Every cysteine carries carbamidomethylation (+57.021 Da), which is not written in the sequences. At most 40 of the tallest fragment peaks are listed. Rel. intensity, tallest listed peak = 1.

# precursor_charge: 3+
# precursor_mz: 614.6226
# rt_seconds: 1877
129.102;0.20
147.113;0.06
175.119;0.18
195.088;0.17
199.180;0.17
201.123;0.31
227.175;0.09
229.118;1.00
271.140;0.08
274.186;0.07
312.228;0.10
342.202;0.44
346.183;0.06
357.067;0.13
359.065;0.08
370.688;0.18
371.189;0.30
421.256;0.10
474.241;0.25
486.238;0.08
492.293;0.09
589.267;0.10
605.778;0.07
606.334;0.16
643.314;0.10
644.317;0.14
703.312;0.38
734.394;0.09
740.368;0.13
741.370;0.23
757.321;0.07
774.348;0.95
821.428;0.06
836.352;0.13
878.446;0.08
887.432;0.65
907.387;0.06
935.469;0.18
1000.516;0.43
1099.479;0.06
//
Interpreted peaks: [(175.119, "y1 +R"), (274.186, "y2 +V"), (421.256, "y3 +F"), (492.293, "y4 +A"), (606.334, "y5 +N"), (734.394, "y6 +Q"), (821.428, "y7 +S"), (878.446, "y8 +G"), (935.469, "y9 +G"), (195.088, "b2 +GH"), (836.352, "b9"), (907.387, "b10 +A")]
Proposed peptide: GHPVEGDSGAGGSQNAFVR [99%]
Modifications: none
Intensity explained: 17%
Protein's organism: Phaffia rhodozyma
Observed mass: 1840.846 Da
Order taken from the database: G1-H2, P3-G9
Further peaks fit a co-eluting peptide: VEIIANDQGNR, 2+, precursor 614.82. Ions: b2 229.118, b3 342.202, y3 346.183, y4 474.241, y5 589.267, y6 703.312, y7 774.348, y8 887.432, y9 1000.516

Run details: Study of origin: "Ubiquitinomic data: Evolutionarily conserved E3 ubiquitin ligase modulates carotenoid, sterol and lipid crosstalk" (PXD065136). Organism(s): Phaffia rhodozyma. Sample details: strain: CBS 6938; material: cells; time: 12 h culture; extract: K-ε-GG ubiquitin remnant peptide enrichment. Digestion enzyme: trypsin. Measured on Q Exactive HF-X (HCD).